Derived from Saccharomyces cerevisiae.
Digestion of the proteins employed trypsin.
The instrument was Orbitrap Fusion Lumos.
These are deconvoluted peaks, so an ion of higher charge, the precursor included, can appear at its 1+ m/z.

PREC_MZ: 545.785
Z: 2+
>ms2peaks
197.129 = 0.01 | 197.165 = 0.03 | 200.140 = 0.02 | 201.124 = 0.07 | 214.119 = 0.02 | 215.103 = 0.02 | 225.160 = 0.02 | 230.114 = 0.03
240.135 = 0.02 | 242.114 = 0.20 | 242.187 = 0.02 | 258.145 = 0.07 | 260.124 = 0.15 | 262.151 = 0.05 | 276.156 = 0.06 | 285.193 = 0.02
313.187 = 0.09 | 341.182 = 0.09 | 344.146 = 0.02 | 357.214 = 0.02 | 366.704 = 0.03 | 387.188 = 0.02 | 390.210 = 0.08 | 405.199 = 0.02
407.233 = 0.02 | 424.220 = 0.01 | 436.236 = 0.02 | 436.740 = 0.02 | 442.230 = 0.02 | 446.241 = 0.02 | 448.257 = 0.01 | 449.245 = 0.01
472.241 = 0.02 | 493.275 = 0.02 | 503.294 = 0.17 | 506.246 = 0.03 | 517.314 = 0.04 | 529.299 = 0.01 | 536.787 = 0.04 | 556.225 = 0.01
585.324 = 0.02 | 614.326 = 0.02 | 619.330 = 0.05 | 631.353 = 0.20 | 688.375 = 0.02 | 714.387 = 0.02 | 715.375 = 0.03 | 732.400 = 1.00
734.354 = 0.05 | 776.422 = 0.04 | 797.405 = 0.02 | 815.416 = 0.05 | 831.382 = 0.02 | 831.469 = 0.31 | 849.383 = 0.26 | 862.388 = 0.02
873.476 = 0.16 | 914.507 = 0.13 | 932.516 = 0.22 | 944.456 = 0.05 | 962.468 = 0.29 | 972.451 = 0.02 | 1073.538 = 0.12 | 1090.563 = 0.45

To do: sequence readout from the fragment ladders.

Given a precursor m/z of 545.785 and a charge of 2+, the neutral mass equals 1089.555 Da.

y series (read from the C-terminus; start 19.018, water plus a proton):
y2 276.156: +257.138 = maybe E + K, or R + T; order not shown
y3 405.199: +129.043 = E
y4 506.246: +101.047 = T
y5 619.330: +113.084 = L/I
y6 734.354: +115.024 = D
y7 849.383: +115.029 = D
y8 962.468: +113.085 = L/I
From the last y ion to the whole peptide (MH+): 128.09 = K

b series, N-terminal end first, starting from the mass of a proton (1.007):
b2 242.187: +241.180 = maybe K + L/I; order not shown
b3 357.214: +115.027 = D
b4 472.241: +115.027 = D
b5 585.324: +113.083 = L/I
b7 815.416: +230.092 = maybe E + T, or M + V; order not shown
b8 944.456: +129.040 = E
Beyond the last b ion, up to the whole peptide (MH+, less water): 128.10 = K

Matched peptide: KLDDLTEEK. Calculated mass: 1089.555 Da. Note that the steps do not separate L from I.

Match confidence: confident
Fragment assignments: 225.16 b2-NH3 | 242.19 b2 | 258.15 y2-H2O | 276.16 y2 | 344.15 internal LDD | 357.21 b3 | 387.19 y3-H2O | 405.20 y3 | 472.24 b4 | 506.25 y4 | 585.32 b5 | 619.33 y5 | 734.35 y6 | 797.41 b7-H2O | 815.42 b7 | 831.38 y7-H2O | 849.38 y7 | 944.46 b8 | 962.47 y8 | 1090.56 precursor